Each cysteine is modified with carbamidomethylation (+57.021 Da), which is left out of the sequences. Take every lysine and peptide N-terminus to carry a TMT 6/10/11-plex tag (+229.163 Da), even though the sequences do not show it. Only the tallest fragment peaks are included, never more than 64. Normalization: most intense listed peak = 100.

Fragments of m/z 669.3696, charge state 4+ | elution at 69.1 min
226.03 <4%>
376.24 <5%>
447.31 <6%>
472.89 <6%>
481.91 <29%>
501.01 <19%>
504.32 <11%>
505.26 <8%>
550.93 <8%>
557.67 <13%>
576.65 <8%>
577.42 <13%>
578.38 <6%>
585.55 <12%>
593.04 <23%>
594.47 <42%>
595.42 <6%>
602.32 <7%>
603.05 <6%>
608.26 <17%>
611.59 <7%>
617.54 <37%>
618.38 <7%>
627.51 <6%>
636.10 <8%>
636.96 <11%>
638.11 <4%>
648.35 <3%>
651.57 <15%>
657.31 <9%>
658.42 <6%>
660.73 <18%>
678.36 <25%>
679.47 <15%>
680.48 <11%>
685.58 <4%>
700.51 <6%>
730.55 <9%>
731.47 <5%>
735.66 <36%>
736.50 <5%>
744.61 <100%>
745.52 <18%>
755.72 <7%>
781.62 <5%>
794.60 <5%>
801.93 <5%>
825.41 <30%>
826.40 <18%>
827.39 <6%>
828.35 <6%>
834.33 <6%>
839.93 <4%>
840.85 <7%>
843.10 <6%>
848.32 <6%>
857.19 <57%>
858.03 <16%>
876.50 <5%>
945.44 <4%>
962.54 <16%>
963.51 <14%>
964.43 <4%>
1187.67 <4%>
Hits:
- KGNIELASSEPQHFTTTVTR 0.99
Mods: only the fixed ones; Monoisotopic mass: 2673.4492 Da; Precursor mass error: +0.0 ppm; Bonds covered: 8 of 19; From protein: LIM and calponin homology domains-containing protein 1 (LIMCH1, Q9UPQ0); Organism: Homo sapiens; Precursor neutral mass: 2673.449 Da; Residues whose order the peaks leave open: K1-E5, S8-E10, P11-Q12, T16-R20
Matched peaks:
m/z 481.91: y(8)^2
m/z 501.01: b(5)^2
m/z 557.67: b(6)^2
m/z 577.42: y(5)
m/z 578.38: y(5) iso1
m/z 585.55: y(10)-H2O^2
m/z 593.04: b(7)^2
m/z 594.47: y(10)^2
m/z 617.54: b(13)^3
m/z 678.36: y(6)
m/z 730.55: a(3)
m/z 735.66: b(10)-H2O^2
m/z 744.61: b(10)^2
m/z 781.62: y(14)^2
m/z 825.41: y(7)
m/z 826.40: y(7) iso1
m/z 857.19: b(12)^2
m/z 945.44: y(8)-NH3
m/z 962.54: y(8)
m/z 1187.67: y(10)

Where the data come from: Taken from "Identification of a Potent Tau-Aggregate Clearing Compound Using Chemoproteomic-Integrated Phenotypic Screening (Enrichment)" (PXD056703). The sample originates from Homo sapiens. Enzymatic digestion was performed using trypsin. The spectra come from Orbitrap Fusion Lumos, and fragmentation was by CID. MS2 resolution: low (0.5 m/z tolerance).